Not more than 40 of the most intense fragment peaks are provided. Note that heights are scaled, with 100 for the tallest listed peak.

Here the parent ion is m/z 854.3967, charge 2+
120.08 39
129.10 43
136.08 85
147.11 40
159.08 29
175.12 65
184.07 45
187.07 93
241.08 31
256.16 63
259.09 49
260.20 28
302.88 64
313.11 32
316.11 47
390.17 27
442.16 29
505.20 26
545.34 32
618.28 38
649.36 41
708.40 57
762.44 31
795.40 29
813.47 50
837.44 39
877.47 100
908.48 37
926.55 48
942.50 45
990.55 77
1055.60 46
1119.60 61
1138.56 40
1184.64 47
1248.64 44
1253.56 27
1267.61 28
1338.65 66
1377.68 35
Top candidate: GSGEEEEIDIM(ox)ELLK - 90%
Chemical formula: C71H118N16O30S
Share of listed intensity explained: 48%
Cleavages seen: 9 of 14
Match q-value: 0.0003
From protein: Titin (Ttn, A2ASS6)
Position in protein: 9458-9472
Taxon: Mus musculus
Precursor neutral mass: 1706.779 Da
Order taken from the database: G1-E4, M11-L13
Peak annotations:
- 877.47: y(7)
- 990.55: y(8)
- 1119.60: y(9)
- 813.47: y(7)-CH4SO
- 926.55: y(8)-CH4SO
- 316.11: internal-GEE
- 1184.64: y(10)-CH4SO
- 1055.60: y(9)-CH4SO
- 184.07: b(3)-H2O
- 1248.64: y(10)
- 129.10: y(1)-H2O
- 649.36: y(5)
- 147.11: y(1)
- 1377.68: y(11)
- 313.11: b(4)-H2O
- 762.44: y(6)
- 442.16: b(5)-H2O
- 260.20: y(2)
- 390.17: internal-IM(ox)E
- 505.20: internal-DIM(ox)E
Probable second peptide in the scan: AALIAEETLQLSYER, charge 2, m/z 853.95; its peaks: y(1) 175.12, b(3) 256.16, y(6) 795.40, y(7) 908.48, y(10) 1267.61, y(11) 1338.65

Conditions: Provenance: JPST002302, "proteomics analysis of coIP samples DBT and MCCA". Species sampled: Mus musculus. Sample details: genotype: wild type; treatment: anti-MCCA antibody pull-down. Peptides were generated by digestion with trypsin. Instrument = Q Exactive; fragmentation = HCD.